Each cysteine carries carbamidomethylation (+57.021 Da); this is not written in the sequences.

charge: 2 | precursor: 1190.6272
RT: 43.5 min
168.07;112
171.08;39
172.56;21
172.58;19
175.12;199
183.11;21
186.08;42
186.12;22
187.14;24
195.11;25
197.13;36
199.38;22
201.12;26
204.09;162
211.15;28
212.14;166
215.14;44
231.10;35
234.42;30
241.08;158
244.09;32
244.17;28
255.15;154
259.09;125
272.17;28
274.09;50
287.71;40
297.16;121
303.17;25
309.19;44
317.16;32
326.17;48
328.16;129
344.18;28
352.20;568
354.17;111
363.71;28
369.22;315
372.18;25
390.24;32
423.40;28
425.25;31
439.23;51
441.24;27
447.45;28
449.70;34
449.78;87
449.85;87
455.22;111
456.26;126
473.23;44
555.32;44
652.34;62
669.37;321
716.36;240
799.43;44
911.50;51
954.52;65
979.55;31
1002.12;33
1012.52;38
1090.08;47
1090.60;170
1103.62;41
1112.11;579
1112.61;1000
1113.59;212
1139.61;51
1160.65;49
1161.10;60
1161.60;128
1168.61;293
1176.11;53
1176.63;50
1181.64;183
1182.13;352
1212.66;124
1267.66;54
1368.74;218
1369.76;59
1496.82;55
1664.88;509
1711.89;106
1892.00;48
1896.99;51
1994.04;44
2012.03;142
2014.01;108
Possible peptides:
1. [Acetyl]-DTLTSRPAQGVVTTLENVSPPR | very high
Modified residues: acetylation on the N-terminus
Monoisotopic mass: 2379.2394 Da
Precursor error: +0.2 ppm
Intensity explained: 74%
Bonds covered: 16 of 21
Source protein: Fibronectin (FN1, P02751)
Protein positions: 1888-1909
Organism: Homo sapiens
Neutral mass: 2379.240 Da
Residues the ladder does not order: S5-R6, P7-A8, G10-V11, L15-E16
Fragment assignments:
y_1: 175.12
internal-VT-H2O: 183.11
internal-TL-CO: 187.14
internal-PP: 195.11
internal-TL-H2O: 197.13
internal-VT: 201.12
internal-TL: 215.14
a_2: 231.10
b_2-H2O: 241.08
internal-EN: 244.09
y_2-NH3: 255.15
b_2: 259.09
y_2: 272.17
internal-PAQ: 297.16
a_3: 344.18
y_3-NH3: 352.20
b_3-H2O: 354.17
y_3: 369.22
b_3: 372.18
y_4-NH3: 439.23
b_4-H2O: 455.22
y_4: 456.26
b_4: 473.23
y_5: 555.32
y_6-NH3: 652.34
y_6: 669.37
b_6: 716.36
y_8: 911.50
y_18++: 954.52
b_9: 1012.52
y_21++: 1112.11
y_21++ M+1: 1112.61
y_10: 1113.59
b_11: 1168.61
prec-H2O++: 1181.64
prec-NH3++: 1182.13
y_11: 1212.66
b_12: 1267.66
y_13: 1368.74
y_14: 1496.82
y_16: 1664.88
b_16: 1711.89
b_19-H2O: 1994.04
b_19: 2012.03

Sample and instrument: Species sampled: Homo sapiens. The study profiles the proteome of extracellular vesicles (exosomes) released by four Merkel cell carcinoma cell lines, to find vesicle proteins shared across lines and linked to motility, metastasis and tumour progression. Vesicles from each cell line were analysed in a single initial run and in two further triplicate series. Sample details: health: Merkel cell carcinoma; material: extracellular vesicles (exosomes) from cell culture; strain: MCC13. Peptides were produced with trypsin as the protease. Frag. method: HCD.